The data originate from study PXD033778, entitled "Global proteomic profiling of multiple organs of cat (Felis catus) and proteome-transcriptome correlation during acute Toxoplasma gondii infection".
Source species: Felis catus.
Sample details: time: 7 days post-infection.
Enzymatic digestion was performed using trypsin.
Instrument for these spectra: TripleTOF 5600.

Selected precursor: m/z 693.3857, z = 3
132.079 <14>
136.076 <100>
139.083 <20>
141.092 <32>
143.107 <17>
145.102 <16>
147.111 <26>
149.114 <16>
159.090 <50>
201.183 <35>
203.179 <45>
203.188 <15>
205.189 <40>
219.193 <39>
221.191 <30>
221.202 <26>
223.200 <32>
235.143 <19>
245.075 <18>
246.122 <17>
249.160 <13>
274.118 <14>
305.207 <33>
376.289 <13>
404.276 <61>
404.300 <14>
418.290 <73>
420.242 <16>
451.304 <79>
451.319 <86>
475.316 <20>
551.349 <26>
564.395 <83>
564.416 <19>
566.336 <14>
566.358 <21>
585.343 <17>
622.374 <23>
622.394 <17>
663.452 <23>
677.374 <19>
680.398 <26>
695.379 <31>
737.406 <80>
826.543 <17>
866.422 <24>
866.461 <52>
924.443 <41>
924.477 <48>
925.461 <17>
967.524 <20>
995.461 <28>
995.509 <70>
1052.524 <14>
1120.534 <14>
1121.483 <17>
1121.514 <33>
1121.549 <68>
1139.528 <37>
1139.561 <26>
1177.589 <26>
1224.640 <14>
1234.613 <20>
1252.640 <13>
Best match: [iTRAQ8plex]-LGFDEEGSLYVLK[iTRAQ8plex], probability 0.99
Molecular formula: C82[13C]14H152N20[15N]2O28
Calculated mass: 2077.1557 Da
Error: -9.8 ppm
Bond coverage: 11 of 12
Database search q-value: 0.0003
Organism: Felis catus
Observed mass: 2077.135 Da
Order not fixed by the main ion series: Y10-V11
Fragment matches:
  136.076 immonium Y
  418.290 b1+
  451.319 y1+
  475.316 b2+
  564.395 y2+
  622.394 b3+
  737.406 b4+
  826.543 y4+
  866.461 b5+
  995.509 b6+
  1052.524 b7+
  1121.549 b8-H2O+
  1139.561 b8+
  1224.640 a9+
  1234.613 b9-H2O+
  1252.640 b9+